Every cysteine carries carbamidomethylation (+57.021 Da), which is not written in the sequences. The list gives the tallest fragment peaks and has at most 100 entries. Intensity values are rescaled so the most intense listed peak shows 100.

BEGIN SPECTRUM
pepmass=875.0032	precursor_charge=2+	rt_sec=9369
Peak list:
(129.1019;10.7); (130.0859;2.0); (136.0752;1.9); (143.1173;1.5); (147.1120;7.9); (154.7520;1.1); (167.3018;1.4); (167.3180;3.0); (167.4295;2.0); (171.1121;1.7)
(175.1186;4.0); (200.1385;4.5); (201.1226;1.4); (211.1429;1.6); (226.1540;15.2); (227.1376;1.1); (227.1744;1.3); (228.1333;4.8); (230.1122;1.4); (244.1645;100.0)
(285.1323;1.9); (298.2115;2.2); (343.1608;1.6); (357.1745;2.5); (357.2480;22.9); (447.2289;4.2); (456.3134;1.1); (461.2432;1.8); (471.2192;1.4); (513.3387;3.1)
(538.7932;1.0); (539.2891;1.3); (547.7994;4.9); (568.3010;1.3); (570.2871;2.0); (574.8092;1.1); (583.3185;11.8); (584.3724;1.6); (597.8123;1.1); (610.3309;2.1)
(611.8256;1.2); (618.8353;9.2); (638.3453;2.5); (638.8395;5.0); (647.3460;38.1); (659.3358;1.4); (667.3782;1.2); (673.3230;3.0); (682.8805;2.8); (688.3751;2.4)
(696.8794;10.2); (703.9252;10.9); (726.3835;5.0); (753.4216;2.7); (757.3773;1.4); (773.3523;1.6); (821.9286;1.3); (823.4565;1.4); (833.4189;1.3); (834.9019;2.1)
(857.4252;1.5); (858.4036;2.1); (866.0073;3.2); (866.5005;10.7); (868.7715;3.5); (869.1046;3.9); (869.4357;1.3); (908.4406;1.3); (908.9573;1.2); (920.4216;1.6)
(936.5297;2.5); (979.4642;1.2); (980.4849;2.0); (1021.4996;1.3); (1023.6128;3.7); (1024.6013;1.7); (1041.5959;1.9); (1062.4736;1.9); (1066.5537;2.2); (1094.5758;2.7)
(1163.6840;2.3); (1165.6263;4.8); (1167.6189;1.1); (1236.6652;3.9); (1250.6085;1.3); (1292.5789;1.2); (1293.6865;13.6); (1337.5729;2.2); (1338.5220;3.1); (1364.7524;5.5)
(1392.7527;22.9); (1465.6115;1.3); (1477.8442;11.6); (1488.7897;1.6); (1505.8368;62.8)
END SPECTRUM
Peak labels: y1 +K = 147.1120, y2 +P = 244.1645, y3 +L = 357.2480, y4 +V = 456.3134, y5 +G = 513.3387, y6 +A = 584.3724, y11 = 1023.6128, y14²⁺ +QVR = 703.9252, b2 +NL = 228.1333, b3 +D = 343.1608, b4 +Q = 471.2192, b5 +V = 570.2871, b6 +R = 726.3835, b8 +PI = 936.5297, b10²⁺ +SA = 547.7994, b11 +A = 1165.6263, b11²⁺ = 583.3185, b12 +A = 1236.6652, b12²⁺ = 618.8353, b13 +G = 1293.6865, b13²⁺ = 647.3460, b14 +V = 1392.7527, b14²⁺ = 696.8794, b15 +L = 1505.8368, b15²⁺ = 753.4216, y1-H2O = 129.1019, y1-NH3 = 130.0859, y2-H2O = 226.1540, y2-NH3 = 227.1376, b10-H2O²⁺ = 538.7932, b10-NH3²⁺ = 539.2891, b11-NH3²⁺ = 574.8092, b13-H2O²⁺ = 638.3453, b13-NH3²⁺ = 638.8395, a2 = 200.1385, a14 = 1364.7524, a15 = 1477.8442, internal-IS = 201.1226, internal-PI = 211.1429, internal-SAA = 230.1122, internal-LDQ = 357.1745
Best hit: NLDQVRPISAAAGVLPK
Assignment confidence: secure, 99%
Lower-ranked matches: none found
Monoisotopic mass: 1747.9945 Da
Cleavages seen: 13 of 16
Order not fixed by the main ion series: N1-L2, P7-I8, S9-A10

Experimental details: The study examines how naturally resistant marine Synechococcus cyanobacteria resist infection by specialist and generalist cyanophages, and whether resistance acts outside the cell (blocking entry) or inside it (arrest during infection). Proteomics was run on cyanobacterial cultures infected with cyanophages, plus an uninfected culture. Recorded for this sample: organism: Synechococcus; treatment: cyanophage infection. Digestion enzyme: trypsin. MS instrument: Q Exactive | fragmentation: HCD.